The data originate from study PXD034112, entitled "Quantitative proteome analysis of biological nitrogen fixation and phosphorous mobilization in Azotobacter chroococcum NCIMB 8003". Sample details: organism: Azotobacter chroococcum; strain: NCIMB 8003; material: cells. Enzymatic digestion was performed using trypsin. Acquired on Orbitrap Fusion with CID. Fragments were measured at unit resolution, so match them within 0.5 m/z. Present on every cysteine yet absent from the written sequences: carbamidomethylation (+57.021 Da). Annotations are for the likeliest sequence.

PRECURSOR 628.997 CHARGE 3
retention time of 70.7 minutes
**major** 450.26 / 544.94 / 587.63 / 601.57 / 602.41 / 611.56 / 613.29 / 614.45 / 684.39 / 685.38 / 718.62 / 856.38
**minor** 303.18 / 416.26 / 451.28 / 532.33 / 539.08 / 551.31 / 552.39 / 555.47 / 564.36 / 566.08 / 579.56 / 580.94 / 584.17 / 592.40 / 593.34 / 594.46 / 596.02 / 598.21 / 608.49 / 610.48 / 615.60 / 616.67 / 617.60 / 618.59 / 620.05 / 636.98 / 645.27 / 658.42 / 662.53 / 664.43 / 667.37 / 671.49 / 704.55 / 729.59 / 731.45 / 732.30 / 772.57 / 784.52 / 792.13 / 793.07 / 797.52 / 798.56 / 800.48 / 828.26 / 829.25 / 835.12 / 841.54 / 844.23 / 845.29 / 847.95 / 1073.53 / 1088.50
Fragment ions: y2 303.18 | y3 450.26 | y4 613.29 | y5 684.39 | y6 797.52 | b4 416.26 | b6 584.17 | b7 731.45 | b10 1088.50 | b10²⁺ 544.94 | b11²⁺ 601.57 | b12²⁺ 636.98 | b13²⁺ 718.62 | b14²⁺ 792.13 | b15²⁺ 856.38 | y5-NH3 667.37 | b11-H2O²⁺ 592.40 | y3 iso1 451.28 | y4 iso1 614.45 | y5 iso1 685.38
Sequences that fit:
1) AKTDPAFLDELAYFQR: 99%
Theoretical neutral mass: 1883.9418 Da; Intensity explained: 54%; Backbone bonds with an ion: 9 of 15; Measured neutral mass: 1883.969 Da; Residues whose order the peaks leave open: A1-D4, P5-A6, L8-E10